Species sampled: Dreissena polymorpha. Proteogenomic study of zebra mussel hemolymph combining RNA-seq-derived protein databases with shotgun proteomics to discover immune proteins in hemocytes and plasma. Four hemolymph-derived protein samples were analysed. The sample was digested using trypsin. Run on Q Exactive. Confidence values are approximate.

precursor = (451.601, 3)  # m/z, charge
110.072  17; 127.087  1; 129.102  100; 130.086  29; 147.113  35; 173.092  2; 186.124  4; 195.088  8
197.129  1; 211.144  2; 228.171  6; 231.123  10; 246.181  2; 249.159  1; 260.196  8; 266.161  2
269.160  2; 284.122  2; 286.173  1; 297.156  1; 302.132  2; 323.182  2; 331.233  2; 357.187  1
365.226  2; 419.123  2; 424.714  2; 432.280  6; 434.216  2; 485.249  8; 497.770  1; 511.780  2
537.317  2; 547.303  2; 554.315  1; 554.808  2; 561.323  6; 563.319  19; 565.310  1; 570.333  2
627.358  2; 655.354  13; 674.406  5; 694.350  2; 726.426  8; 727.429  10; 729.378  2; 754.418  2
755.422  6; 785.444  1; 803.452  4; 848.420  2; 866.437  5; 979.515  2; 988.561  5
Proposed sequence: VKHGKEIETAIK
Estimated probability: 99%
Alternatives: none
Modifications: none | Matched intensity: 75% | Bonds covered: 10 of 11 | Organism: Dreissena polymorpha | Precursor neutral mass: 1351.781 Da
Marked peaks: y1 at 147.113 | y2 at 260.196 | y3 at 331.233 | y4 at 432.280 | y5 at 561.323 | y6 at 674.406 | y7 at 803.452 | y9 at 988.561 | y10^2+ at 563.319 | y11^2+ at 627.358 | b2 at 228.171 | b3 at 365.226 | b9^2+ at 511.780 | b10^2+ at 547.303 | y1-H2O at 129.102 | y1-NH3 at 130.086 | y7-H2O at 785.444 | y10-H2O^2+ at 554.315 | y10-NH3^2+ at 554.808 | b2-NH3 at 211.144 | int. TA at 173.092 | int. GK at 186.124 | int. HG at 195.088 | int. KH at 266.161 | int. ETA-H2O at 284.122 | int. ETA at 302.132 | int. KHG at 323.182 | immonium H at 110.072
Looks chimeric with: RAEQLGVK (2+), giving y2 at 246.181 | b3 at 357.187 | b4 at 485.249 | b6 at 655.354 | b7 at 754.418